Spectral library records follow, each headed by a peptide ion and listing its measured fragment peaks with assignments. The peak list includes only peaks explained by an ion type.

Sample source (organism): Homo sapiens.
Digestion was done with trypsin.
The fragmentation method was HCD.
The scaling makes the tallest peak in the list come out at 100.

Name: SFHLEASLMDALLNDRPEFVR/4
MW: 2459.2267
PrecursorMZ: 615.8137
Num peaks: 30
173.129 13 internal SL-CO
175.119 63 y1
187.071 9 internal DA
199.180 8 internal LL-CO
201.123 10 internal SL
227.175 8 internal LL
247.074 17 internal MD
249.123 38 internal EF-CO
251.150 7 internal HL
277.120 15 internal EF
354.155 26 b3-H2O
372.166 54 b3
402.231 41 y6²⁺
421.251 14 y3
485.250 29 b4
508.249 10 y8-NH3²⁺
516.764 16 y8²⁺
573.310 70 y9²⁺
629.849 41 y10²⁺
647.352 36 y5
665.367 73 y11²⁺
685.332 46 b6
722.880 75 y12²⁺
723.386 100 y12²⁺ iso1
754.344 62 b7-H2O
772.363 57 b7
788.402 38 y13²⁺
867.438 52 b8-H2O
885.457 29 b8
1015.501 16 y8-NH3
Confidence: 99%

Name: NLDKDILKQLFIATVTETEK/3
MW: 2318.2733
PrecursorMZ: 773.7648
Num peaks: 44
120.081 27 immonium F
129.102 38 y1-H2O
130.086 6 y1-NH3
147.113 13 y1
173.129 18 internal TV-CO
183.113 14 internal TV-H2O
200.139 71 a2
201.123 20 internal TV
211.107 17 b2-NH3
228.134 35 b2
229.119 10 internal LD
231.098 5 internal TE
233.165 10 internal LF-CO
242.150 6 internal QL
242.187 4 internal LK
258.146 5 y2-H2O
261.160 7 internal LF
276.154 5 y2
343.162 13 b3
359.154 4 internal DKD
377.201 26 y3
389.218 6 internal QLF
470.298 10 internal KDIL
488.237 5 y4-H2O
526.299 4 b9-NH3²⁺
569.259 13 b5-NH3
586.277 20 b5
591.343 5 b10²⁺
607.293 48 y5
681.363 12 b6-H2O
682.345 10 b6-NH3
699.368 29 b6
706.362 19 y6
789.400 10 y7-H2O
807.409 45 y7
812.454 40 b7
860.435 11 y8-H2O
878.447 100 y8
973.528 5 y9-H2O
991.529 71 y9
1046.575 5 y18²⁺
1138.603 51 y10
1251.685 19 y11
1379.754 5 y12
Confidence: 99%